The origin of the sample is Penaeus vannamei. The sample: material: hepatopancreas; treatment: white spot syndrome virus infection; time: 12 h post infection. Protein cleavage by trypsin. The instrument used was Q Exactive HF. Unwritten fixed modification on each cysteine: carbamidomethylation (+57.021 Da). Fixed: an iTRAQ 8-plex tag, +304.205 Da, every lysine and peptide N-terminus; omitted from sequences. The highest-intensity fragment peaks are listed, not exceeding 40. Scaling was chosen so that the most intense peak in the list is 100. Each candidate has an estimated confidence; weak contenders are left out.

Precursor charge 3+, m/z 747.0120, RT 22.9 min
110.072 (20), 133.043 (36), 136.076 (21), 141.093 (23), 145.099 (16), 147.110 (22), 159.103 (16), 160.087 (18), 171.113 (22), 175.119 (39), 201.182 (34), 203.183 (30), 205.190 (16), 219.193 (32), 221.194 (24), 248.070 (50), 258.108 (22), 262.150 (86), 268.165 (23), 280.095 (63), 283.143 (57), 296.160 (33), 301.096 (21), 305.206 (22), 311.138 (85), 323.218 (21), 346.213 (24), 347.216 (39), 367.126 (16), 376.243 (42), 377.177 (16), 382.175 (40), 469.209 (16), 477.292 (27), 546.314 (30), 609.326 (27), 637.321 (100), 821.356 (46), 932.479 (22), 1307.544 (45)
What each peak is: 637.321 -> b3; 262.150 -> y2; 821.356 -> y7; 1307.544 -> y11; 175.119 -> y1; 133.043 -> Imm-C(cam); 296.160 -> internal PPT; 609.326 -> a3; 477.292 -> b2; 932.479 -> b6; 377.177 -> y3
First choice: ATCPPTPTCQGQCVDSR
How sure: high
Calculated monoisotopic mass: 2238.0134 Da
Mass error: +0.3 ppm
Bond coverage: 7 of 16
From protein: Uncharacterized protein (C7M84_006141, A0A3R7PS80)
Organism: Penaeus vannamei
Measured neutral mass: 2238.014 Da
Specificity: one end was not made by the enzyme
Residues whose order the peaks leave open: A1-T2, P4-T6, P7-Q10, G11-V14